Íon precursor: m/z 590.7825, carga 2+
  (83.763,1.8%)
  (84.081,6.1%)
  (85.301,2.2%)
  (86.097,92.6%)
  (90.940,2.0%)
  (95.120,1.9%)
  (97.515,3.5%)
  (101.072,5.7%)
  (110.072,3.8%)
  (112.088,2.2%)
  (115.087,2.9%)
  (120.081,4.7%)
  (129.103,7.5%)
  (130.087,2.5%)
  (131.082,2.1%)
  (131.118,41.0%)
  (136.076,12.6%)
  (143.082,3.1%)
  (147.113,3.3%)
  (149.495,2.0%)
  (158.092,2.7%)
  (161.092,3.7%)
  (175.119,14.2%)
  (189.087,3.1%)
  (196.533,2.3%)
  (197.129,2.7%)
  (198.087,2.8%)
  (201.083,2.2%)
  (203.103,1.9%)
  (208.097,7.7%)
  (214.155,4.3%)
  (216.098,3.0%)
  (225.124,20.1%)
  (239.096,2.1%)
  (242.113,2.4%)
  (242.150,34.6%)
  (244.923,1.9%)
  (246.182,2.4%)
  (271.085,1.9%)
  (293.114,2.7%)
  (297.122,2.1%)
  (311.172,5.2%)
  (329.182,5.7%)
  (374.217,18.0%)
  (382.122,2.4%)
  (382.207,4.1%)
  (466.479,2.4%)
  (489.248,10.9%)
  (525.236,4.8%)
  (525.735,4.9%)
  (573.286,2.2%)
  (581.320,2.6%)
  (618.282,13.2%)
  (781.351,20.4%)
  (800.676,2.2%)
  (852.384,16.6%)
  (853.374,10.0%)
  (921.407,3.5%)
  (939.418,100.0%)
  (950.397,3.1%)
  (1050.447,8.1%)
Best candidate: LQSAYEDAQR (very strong, 99%)
Modified residues: none
Molecular formula: C49H77N15O19
Precursor mass error: -1.3 ppm
Explained intensity: 73%
Cleavages seen: 7 of 9
Measured neutral mass: 1179.550 Da
Ion assignments: 939.418 y8; 86.097 imm. L/I; 242.150 b2; 781.351 y6; 225.124 b2-17; 374.217 y3; 852.384 y7; 175.119 y1; 618.282 y5; 136.076 imm. Y; 489.248 y4; 1050.447 y9-17; 329.182 b3; 101.072 imm. Q; 311.172 b3-18; 525.735 y9-18^2+ M+1; 525.236 y9-18^2+; 214.155 a2; 382.207 b4-18; 921.407 y8-18; 216.098 int. QS; 198.087 int. QS-18; 158.092 y1-17; 293.114 int. YE; 112.088 imm. R-17

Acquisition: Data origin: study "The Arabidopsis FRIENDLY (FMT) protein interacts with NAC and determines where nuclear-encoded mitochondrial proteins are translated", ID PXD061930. Material from Arabidopsis thaliana was analysed. Conditions of this sample: material: seedlings; time: 8 days growth, 6 h biotin labelling; medium: liquid medium; extract: streptavidin-purified biotinylated proteins, on-bead trypsin digest. Protease: trypsin. The experiment used Q Exactive Plus as its mass spectrometer.